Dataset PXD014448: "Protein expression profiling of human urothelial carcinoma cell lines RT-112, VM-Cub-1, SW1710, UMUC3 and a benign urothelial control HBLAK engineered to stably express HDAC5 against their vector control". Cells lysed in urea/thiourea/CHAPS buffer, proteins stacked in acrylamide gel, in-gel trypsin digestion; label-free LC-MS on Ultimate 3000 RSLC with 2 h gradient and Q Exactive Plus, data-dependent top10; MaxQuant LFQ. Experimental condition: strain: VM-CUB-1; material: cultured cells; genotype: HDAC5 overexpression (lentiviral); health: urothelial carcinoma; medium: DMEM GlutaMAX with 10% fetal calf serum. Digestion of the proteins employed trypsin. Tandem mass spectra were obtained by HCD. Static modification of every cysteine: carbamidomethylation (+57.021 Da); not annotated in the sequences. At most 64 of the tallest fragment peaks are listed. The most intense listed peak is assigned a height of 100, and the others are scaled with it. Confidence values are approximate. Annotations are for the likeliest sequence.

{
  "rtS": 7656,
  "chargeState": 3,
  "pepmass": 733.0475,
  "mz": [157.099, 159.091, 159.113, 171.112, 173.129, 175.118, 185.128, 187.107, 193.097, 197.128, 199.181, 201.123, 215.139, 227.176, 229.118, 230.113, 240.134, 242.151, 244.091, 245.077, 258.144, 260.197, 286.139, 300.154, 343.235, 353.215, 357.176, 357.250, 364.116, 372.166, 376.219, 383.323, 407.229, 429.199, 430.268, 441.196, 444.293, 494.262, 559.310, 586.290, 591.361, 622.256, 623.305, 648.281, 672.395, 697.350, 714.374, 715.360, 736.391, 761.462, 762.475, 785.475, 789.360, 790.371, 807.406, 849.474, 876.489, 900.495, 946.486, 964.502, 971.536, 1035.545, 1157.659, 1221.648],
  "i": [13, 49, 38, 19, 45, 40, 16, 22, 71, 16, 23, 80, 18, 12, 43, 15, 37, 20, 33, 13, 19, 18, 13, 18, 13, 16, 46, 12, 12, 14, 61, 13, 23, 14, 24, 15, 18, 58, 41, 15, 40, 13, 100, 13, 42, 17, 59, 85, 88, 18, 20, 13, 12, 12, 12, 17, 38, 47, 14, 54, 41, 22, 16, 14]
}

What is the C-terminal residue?
K, lysine.

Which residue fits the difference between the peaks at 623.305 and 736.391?
The gap comes to 113.086. The residue that fits is leucine or isoleucine (L/I), residue mass 113.084.

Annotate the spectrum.
m/z 260.20: y2 +LK
m/z 407.23: y3 +M[Oxidation]
m/z 494.26: y4 +S
m/z 623.31: y5 +E
m/z 736.39: y6 +I
m/z 849.47: y7 +L
m/z 964.50: y8 +D
m/z 1035.55: y9 +A
m/z 1221.65: y11 +SV
m/z 622.26: b5
m/z 343.24: y3-CH4SO
m/z 430.27: y4-CH4SO
m/z 559.31: y5-CH4SO
m/z 672.40: y6-CH4SO
m/z 785.48: y7-CH4SO
m/z 946.49: y8-H2O
m/z 971.54: y9-CH4SO
m/z 789.36: b7-NH3
m/z 193.10: a2
m/z 240.13: internal GLS-H2O
m/z 242.15: internal AIG
m/z 258.14: internal GLS
m/z 286.14: internal VAD
m/z 300.15: internal ADL
m/z 364.12: internal ESM[Oxidation]
m/z 372.17: internal NWA
m/z 159.09: imm(W)

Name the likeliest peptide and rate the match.
GYTNWAIGLSVADLIESM[Oxidation]LK
Chance of being right: 99%